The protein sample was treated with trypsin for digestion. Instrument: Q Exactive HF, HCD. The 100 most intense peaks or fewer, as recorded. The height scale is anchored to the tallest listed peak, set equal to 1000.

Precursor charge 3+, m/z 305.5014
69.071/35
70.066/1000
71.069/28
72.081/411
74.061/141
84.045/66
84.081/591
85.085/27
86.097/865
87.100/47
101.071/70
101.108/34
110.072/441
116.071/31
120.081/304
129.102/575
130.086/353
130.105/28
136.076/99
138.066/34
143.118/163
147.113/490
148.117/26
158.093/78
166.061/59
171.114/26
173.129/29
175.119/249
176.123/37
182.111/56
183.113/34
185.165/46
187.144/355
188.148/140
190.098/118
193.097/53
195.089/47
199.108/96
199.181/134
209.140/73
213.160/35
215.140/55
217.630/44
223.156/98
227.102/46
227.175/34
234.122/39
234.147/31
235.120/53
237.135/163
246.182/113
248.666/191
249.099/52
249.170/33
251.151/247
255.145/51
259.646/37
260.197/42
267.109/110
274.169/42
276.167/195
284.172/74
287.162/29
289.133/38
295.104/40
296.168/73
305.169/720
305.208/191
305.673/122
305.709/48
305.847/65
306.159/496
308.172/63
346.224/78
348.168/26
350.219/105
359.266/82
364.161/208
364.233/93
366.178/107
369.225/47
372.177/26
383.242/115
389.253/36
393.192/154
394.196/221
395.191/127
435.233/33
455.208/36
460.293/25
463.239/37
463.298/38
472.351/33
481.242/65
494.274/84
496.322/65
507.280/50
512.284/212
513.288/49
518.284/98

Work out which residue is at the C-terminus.
Arginine, i.e. R.

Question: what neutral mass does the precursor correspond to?
The m/z less the proton mass (1.00728), all multiplied by 3, is 913.482 Da.

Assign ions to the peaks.
m/z 74.061: immonium T
m/z 86.097: immonium L/I
m/z 87.100: immonium L/I+i
m/z 110.072: immonium H
m/z 158.093: y1-NH3
m/z 175.119: y1
m/z 176.123: y1+i
m/z 195.089: b2
m/z 276.167: y2
m/z 308.172: b3
m/z 389.253: y3
m/z 455.208: b4
m/z 460.293: y4

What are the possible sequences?
* GHLM(ox)AITR (prob. 0.95)